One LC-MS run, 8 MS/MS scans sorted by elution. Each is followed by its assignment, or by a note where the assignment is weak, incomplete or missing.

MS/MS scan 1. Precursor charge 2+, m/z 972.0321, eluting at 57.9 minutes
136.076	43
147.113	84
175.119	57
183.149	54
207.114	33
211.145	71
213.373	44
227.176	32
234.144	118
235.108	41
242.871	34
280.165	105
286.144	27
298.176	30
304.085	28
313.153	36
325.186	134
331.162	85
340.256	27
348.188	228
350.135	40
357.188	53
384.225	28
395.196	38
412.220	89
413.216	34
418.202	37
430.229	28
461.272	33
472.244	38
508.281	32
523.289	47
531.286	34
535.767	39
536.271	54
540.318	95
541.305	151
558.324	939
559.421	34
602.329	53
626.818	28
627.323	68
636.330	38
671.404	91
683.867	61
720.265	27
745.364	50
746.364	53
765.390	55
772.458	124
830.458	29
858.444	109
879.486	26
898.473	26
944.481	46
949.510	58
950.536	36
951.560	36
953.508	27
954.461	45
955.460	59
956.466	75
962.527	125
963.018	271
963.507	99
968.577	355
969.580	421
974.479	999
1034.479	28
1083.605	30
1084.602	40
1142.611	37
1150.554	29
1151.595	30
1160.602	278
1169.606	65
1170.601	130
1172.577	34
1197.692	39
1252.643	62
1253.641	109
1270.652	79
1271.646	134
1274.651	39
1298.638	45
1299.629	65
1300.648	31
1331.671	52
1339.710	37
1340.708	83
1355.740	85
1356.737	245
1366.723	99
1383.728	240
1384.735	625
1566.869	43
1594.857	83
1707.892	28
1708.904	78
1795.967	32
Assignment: RAESGMILDPVTLPLNSK picked at isotope +2
Estimated confidence: near certain
Mods: none
Order not fixed by the main ion series: R1-E3, S4-I7
Assignments: y1 at 147.113, y2 at 234.144, y3 at 348.188, y4 at 461.272, y5 at 558.324, y6 at 671.404, y7 at 772.458, y9 at 968.577, y10 at 1083.605, b3 at 357.188, b7 at 745.364, b8 at 858.444, b10 2+ at 535.767, b11 at 1169.606, b12 at 1270.652, b13 at 1383.728, b16 at 1707.892, y3-NH3 at 331.162, y5-H2O at 540.318, y5-NH3 at 541.305, y9-NH3 at 951.560, y15-H2O at 1566.869, b9-H2O at 955.460, b11-H2O at 1151.595, b12-H2O at 1252.643, b12-H2O 2+ at 626.818, a8 at 830.458, a13 at 1355.740, precursor-NH3 2+ at 962.527, internal PVT-H2O at 280.165, internal PVT at 298.176, internal PLN at 325.186, internal PLNS at 412.220, b10 2+ 13C at 536.271, b12-H2O 2+ 13C at 627.323, b7 13C at 746.364, b9-H2O 13C at 956.466, y9 13C at 969.580, y10 13C at 1084.602, b11 13C at 1170.601, b12-H2O 13C at 1253.641, b12 13C at 1271.646, a13 13C at 1356.737, b13 13C at 1384.735, b16 13C at 1708.904

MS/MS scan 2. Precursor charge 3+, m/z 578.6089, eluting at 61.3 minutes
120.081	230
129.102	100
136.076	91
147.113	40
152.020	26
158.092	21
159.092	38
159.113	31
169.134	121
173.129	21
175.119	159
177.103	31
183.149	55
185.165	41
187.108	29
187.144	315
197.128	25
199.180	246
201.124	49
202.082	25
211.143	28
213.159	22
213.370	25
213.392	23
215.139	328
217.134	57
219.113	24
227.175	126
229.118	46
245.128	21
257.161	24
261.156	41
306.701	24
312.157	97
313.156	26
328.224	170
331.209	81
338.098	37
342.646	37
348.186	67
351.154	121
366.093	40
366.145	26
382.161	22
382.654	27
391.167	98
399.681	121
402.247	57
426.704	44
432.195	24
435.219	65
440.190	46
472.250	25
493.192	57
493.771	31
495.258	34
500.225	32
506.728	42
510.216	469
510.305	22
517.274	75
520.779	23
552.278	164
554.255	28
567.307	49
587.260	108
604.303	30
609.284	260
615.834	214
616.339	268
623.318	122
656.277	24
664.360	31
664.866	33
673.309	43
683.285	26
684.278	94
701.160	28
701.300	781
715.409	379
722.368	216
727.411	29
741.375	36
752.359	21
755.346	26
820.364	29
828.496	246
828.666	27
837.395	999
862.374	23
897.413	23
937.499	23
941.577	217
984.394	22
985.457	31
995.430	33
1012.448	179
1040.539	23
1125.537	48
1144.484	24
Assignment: no peptide assigned

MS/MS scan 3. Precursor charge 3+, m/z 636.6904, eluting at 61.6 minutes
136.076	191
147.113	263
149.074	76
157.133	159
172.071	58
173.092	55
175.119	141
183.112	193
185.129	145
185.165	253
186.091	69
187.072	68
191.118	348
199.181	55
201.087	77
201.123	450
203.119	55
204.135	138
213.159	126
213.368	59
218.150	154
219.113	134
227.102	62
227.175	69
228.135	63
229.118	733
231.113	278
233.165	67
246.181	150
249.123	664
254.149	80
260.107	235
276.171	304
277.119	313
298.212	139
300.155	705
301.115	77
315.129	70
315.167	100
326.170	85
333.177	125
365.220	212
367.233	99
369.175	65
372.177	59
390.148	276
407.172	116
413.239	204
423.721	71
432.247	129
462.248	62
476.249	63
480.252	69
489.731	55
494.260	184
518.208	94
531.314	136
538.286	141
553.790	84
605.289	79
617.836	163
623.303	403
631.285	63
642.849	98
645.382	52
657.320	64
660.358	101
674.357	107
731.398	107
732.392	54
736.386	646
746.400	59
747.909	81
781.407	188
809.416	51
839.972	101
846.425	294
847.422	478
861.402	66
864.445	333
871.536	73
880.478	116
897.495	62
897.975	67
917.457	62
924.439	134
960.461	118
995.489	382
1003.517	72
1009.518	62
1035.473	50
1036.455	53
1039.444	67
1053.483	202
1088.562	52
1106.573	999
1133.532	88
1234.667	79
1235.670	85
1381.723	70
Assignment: IDALLFKPEVGSVYEVK picked at isotope +1
Estimated confidence: near certain
Mods: none
Order not fixed by the main ion series: G11-V13, Y14-E15
Assignments: y1 at 147.113, y2 at 246.181, y4 at 538.286, y7 at 781.407, y8 at 880.478, y9 at 1009.518, y10 at 1106.573, y10 2+ at 553.790, y11 at 1234.667, y11 2+ at 617.836, y12 at 1381.723, y13 2+ at 747.909, y15 2+ at 839.972, y16 2+ at 897.495, b2 at 229.118, b3 at 300.155, b4 at 413.239, y10-H2O at 1088.562, a2 at 201.123, internal ALL at 298.212, internal PEV at 326.170, imm Y at 136.076, y11 13C at 1235.670

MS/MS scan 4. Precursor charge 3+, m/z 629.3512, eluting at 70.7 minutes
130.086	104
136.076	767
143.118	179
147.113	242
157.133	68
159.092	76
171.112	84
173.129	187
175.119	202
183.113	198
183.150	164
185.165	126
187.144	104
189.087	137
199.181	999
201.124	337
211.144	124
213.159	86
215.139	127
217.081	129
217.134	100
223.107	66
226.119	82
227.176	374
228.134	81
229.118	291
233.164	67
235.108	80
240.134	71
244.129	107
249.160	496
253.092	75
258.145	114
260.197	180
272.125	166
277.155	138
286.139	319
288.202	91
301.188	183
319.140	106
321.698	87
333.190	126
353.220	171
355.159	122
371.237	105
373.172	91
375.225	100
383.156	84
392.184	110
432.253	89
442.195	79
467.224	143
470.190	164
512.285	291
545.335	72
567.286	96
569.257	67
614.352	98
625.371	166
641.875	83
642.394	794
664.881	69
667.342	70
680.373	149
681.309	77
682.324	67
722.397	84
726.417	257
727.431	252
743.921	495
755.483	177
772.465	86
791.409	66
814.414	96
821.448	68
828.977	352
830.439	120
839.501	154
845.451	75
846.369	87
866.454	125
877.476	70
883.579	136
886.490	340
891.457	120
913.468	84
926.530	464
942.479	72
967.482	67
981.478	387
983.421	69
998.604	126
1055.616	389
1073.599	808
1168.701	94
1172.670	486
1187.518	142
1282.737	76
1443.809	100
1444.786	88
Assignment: ILSEN[Deamidated]GVVFSLTLHDLK
Estimated confidence: very likely
Mods: deamidation on N5
Order not fixed by the main ion series: S3-E4, G6-V7
Assignments: y1 at 147.113, y2 at 260.197, y3 at 375.225, y4 at 512.285, y5 at 625.371, y6 at 726.417, y7 at 839.501, y8 at 926.530, y9 at 1073.599, y10 at 1172.670, y12 2+ at 664.881, y13 2+ at 722.397, y15 2+ at 830.439, b2 at 227.176, y1-NH3 at 130.086, a2 at 199.181, internal N[Deamidated]GV at 272.125, internal TLHD at 467.224

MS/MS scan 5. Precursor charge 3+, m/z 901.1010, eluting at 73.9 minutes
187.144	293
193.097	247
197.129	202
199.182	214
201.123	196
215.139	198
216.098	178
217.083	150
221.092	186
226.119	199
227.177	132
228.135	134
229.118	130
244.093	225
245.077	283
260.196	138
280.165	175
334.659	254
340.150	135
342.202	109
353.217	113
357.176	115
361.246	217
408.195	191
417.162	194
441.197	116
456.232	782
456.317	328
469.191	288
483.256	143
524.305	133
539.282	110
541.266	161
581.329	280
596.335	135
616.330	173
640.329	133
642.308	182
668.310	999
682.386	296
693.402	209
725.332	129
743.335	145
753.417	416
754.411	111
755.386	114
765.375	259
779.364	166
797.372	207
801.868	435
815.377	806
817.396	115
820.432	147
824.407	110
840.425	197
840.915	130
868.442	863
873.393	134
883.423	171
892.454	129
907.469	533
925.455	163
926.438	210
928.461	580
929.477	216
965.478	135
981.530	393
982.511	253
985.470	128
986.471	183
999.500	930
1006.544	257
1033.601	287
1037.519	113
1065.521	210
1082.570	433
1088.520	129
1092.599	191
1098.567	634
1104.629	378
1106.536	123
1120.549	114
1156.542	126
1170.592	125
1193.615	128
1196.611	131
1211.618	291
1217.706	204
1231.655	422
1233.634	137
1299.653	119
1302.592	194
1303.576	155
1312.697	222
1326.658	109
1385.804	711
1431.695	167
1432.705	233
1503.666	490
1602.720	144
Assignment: ILDQGDLSTYYGYETLDATGYTLK picked at isotope +1
Estimated confidence: very likely
Mods: none
Order not fixed by the main ion series: Q4-D6, S8-Y10, G12-Y13, L23-K24
Assignments: y2 at 260.196, y3 at 361.246, y4 at 524.305, y5 at 581.329, y6 at 682.386, y7 at 753.417, y8 at 868.442, y9 at 981.530, y10 at 1082.570, y11 at 1211.618, y13 at 1431.695, b2 at 227.177, b3 at 342.202, b6 at 642.308, b7 at 755.386, b10 at 1106.536, y11-H2O at 1193.615, b8-H2O at 824.407, b9-H2O at 925.455, b9-NH3 at 926.438, b10-H2O at 1088.520, a2 at 199.182, internal LDQ at 357.176, y13 13C at 1432.705

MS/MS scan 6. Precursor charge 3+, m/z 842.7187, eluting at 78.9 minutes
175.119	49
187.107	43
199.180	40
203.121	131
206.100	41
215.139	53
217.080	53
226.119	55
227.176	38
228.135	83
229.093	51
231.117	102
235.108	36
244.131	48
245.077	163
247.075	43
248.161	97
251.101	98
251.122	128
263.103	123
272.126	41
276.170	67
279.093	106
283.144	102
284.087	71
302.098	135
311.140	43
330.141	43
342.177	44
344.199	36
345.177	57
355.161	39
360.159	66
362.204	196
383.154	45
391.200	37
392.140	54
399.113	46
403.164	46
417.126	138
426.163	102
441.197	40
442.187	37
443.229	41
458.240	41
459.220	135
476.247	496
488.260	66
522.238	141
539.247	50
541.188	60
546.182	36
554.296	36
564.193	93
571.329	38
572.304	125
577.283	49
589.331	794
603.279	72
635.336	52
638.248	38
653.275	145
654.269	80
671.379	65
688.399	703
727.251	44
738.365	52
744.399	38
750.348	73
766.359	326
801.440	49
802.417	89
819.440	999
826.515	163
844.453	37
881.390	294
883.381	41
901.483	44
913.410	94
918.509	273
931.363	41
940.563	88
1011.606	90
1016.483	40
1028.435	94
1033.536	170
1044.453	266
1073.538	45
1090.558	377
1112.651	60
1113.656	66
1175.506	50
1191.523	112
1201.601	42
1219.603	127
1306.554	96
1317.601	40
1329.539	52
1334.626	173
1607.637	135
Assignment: MFKDMIDYFDEGDVMVLNNTK picked at isotope +1
Estimated confidence: near certain
Mods: none
Order not fixed by the main ion series: M1-D4, T20-K21
Assignments: y2 at 248.161, y3 at 362.204, y4 at 476.247, y5 at 589.331, y6 at 688.399, y7 at 819.440, y8 at 918.509, y9 at 1033.536, y10 at 1090.558, y11 at 1219.603, y12 at 1334.626, b4 at 522.238, b5 at 653.275, b6 at 766.359, b7 at 881.390, b7 2+ at 441.197, b8 at 1044.453, b9 at 1191.523, b10 at 1306.554, b13 at 1607.637, y3-NH3 at 345.177, y4-H2O at 458.240, y4-NH3 at 459.220, y5-NH3 at 572.304, y6-NH3 at 671.379, y7-NH3 at 802.417, y8-NH3 at 901.483, y10-NH3 at 1073.538, y12-NH3 at 1317.601, a2 at 251.122, a6 at 738.365, internal VM-CO at 203.121, internal DE-CO at 217.080, internal LN at 228.135, internal NN at 229.093, internal VM at 231.117, internal FD-CO at 235.108, internal KD at 244.131, internal DE at 245.077, internal DM at 247.075, internal FD at 263.103, internal GDV at 272.126, internal FK at 276.170, internal YF-CO at 283.144, internal DEG-H2O at 284.087, internal DEG at 302.098, internal YF at 311.140, internal NNT at 330.141, internal LNN at 342.177, internal MVL at 344.199, internal DMI at 360.159, internal FKD at 391.200, internal GDVM at 403.164, internal DEGD at 417.126, internal LNNT at 443.229, internal IDYF at 539.247

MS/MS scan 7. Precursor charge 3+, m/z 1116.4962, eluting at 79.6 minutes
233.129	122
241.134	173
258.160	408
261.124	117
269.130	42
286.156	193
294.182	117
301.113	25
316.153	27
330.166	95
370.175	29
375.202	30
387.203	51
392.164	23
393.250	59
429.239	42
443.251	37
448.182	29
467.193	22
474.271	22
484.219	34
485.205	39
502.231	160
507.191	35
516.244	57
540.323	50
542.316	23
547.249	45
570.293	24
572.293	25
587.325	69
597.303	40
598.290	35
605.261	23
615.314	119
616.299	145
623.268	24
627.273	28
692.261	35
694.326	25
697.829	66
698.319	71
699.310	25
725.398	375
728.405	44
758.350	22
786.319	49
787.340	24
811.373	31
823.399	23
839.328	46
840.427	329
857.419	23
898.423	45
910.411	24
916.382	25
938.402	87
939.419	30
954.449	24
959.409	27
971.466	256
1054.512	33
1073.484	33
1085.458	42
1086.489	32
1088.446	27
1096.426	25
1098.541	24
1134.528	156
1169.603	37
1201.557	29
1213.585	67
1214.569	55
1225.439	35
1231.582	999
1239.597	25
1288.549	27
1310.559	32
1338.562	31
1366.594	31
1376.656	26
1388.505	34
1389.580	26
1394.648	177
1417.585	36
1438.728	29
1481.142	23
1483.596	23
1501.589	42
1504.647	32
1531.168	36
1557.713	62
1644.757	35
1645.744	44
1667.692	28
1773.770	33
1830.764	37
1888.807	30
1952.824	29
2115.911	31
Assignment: WVTDIIEDNDEKDESYYPYMN[Deamidated]GQFVFK picked at isotope +1
Estimated confidence: very likely
Mods: deamidation on N21
Order not fixed by the main ion series: W1-V2, E7-D10, E11-K12, G22-Q23, F26-K27
Assignments: y2 at 294.182, y3 at 393.250, y4 at 540.323, y6 at 725.398, y7 at 840.427, y8 at 971.466, y9 at 1134.528, y10 at 1231.582, y10 2+ at 616.299, y11 at 1394.648, y11 2+ at 697.829, y12 at 1557.713, y13 at 1644.757, y14 at 1773.770, y15 at 1888.807, y17 2+ at 1073.484, y22 2+ at 1366.594, y25 2+ at 1531.168, b2 at 286.156, b3 at 387.203, b4 at 502.231, b5 at 615.314, b6 at 728.405, b10 at 1201.557, b16 at 1952.824, b17 at 2115.911, y7-NH3 at 823.399, y10-NH3 at 1214.569, b4-H2O at 484.219, b5-H2O at 597.303, b8-H2O at 954.449, a2 at 258.160, internal YP-CO at 233.129, internal YP at 261.124, internal N[Deamidated]GQ at 301.113, internal VTD at 316.153, internal TDI at 330.166, internal QFV at 375.202, internal PYM at 392.164, internal TDII at 443.251, internal N[Deamidated]GQF at 448.182, internal PYMN[Deamidated] at 507.191

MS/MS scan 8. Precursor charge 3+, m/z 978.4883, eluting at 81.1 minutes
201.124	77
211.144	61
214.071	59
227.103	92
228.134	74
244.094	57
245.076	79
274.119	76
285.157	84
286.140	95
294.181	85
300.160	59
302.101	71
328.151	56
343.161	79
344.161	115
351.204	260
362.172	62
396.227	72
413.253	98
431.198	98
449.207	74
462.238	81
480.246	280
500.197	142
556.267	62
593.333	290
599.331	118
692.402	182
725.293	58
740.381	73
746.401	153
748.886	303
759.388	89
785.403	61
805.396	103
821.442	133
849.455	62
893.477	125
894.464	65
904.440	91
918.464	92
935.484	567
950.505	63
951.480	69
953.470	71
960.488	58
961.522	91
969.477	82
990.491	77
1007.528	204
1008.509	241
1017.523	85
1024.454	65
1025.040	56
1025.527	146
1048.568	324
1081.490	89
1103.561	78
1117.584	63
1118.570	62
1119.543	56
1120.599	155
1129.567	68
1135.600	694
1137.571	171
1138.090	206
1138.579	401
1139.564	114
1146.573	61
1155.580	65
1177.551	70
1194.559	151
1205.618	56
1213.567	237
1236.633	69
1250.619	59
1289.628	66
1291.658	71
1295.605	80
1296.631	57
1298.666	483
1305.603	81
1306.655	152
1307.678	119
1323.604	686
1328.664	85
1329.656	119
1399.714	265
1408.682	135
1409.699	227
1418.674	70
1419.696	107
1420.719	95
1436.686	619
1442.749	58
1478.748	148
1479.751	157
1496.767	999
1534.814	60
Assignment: KNGIWFFDEGELPTYSLNEVIEGFK picked at isotope +1
Estimated confidence: near certain
Mods: none
Order not fixed by the main ion series: K1-I4, D8-G10, F24-K25
Assignments: y2 at 294.181, y3 at 351.204, y4 at 480.246, y5 at 593.333, y6 at 692.402, y7 at 821.442, y8 at 935.484, y9 at 1048.568, y10 at 1135.600, y11 at 1298.666, y12 at 1399.714, y13 at 1496.767, y13 2+ at 748.886, b4 at 413.253, b5 at 599.331, b6 at 746.401, b7 at 893.477, b10 at 1194.559, b11 at 1323.604, b12 at 1436.686, y4-H2O at 462.238, y8-NH3 at 918.464, y10-H2O at 1117.584, y10-NH3 at 1118.570, y13-H2O at 1478.748, y13-NH3 at 1479.751, y13-NH3 2+ at 740.381, b4-NH3 at 396.227, b8-H2O at 990.491, b11-H2O at 1305.603, b12-H2O at 1418.674, a11 at 1295.605, internal SL at 201.124, internal LP at 211.144, internal LN at 228.134, internal NE at 244.094, internal DE at 245.076, internal NGI at 285.157, internal DEG at 302.101, internal NEV at 343.161, internal PTY-H2O at 344.161, internal PTY at 362.172, internal PTYS at 449.207

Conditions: Sample origin: Maribacter sp. MAR_2009_72. Sample details: strain: MAR_2009_72 (DSM 29384); material: cells; medium: HaHa_100V with 0.3 g/L casamino acids; treatment: galactose; dose: 2 g/L; time: harvest at OD600 0.25. The digesting enzyme was trypsin. Measured on Q Exactive HF (HCD).